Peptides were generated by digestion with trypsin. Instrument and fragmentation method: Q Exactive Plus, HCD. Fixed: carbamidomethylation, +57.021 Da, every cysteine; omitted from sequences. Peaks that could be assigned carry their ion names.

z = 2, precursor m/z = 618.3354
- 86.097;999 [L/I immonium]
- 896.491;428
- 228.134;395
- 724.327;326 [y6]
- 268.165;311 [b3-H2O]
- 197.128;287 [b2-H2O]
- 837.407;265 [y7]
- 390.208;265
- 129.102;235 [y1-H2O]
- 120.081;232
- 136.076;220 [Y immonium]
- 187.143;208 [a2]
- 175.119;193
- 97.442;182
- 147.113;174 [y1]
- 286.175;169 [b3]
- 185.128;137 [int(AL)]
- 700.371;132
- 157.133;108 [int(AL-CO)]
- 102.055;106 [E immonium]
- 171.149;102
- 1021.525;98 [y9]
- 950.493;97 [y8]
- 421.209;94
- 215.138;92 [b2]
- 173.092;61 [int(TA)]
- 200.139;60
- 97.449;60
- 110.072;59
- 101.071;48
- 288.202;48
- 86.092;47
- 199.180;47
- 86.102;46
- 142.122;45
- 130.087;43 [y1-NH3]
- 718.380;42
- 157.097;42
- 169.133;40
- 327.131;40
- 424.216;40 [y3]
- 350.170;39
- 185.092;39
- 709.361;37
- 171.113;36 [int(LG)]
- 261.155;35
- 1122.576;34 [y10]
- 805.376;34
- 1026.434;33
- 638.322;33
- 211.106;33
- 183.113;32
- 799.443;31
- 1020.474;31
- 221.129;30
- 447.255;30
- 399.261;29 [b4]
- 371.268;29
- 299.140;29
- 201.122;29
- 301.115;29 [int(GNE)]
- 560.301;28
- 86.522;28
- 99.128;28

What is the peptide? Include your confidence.
1) LTALLGNENYK - 99%

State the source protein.
Kinesin-associated protein 3 (Kifap3, P70188), residues 390 to 400.

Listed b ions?
b2, b3 and b4.

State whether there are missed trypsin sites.
No missed sites.

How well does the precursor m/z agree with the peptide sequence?
Using the theoretical m/z of 618.3352, one obtains an error of +0.4 ppm.